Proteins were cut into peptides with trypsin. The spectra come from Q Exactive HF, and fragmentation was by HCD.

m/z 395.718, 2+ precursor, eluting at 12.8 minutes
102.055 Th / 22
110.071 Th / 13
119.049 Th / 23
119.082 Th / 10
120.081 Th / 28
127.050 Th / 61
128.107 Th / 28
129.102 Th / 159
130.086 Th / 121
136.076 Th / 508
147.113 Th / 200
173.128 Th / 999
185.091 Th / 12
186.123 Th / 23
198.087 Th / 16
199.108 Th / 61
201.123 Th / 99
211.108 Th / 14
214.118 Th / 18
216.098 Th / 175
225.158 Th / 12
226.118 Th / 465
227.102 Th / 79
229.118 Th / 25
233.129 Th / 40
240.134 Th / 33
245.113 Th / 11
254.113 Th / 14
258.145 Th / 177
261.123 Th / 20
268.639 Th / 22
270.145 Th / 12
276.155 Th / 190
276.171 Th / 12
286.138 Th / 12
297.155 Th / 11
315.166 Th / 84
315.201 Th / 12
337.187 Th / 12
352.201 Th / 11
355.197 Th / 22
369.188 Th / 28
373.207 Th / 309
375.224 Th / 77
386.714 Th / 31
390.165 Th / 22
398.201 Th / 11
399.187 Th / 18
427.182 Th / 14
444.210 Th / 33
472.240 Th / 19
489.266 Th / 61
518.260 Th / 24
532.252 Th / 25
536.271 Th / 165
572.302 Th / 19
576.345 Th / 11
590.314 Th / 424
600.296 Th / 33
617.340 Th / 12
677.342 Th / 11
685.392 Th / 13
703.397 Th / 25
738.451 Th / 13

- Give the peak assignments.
  173.13 = a2, 590.31 = y5, 147.11 = y1, 276.16 = y2, 258.15 = y2-H2O, 216.10 = internal-TN, 129.10 = y1-H2O, 130.09 = y1-NH3, 201.12 = b2, 315.17 = internal-TNV, 375.22 = y3, 489.27 = y4, 444.21 = internal-TNVE, 386.71 = p-H2O++, 229.12 = internal-VE, 703.40 = y6, 186.12 = internal-NV-CO, 102.06 = imm. E, 472.24 = y4-NH3, 572.30 = y5-H2O, 214.12 = internal-NV, 399.19 = b4-NH3, 198.09 = internal-TN-H2O, 211.11 = internal-VE-H2O, 685.39 = y6-H2O, 352.20 = y6++, 297.16 = internal-TNV-H2O, 398.20 = b4-H2O

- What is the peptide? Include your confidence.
  SLTNVEK, 99%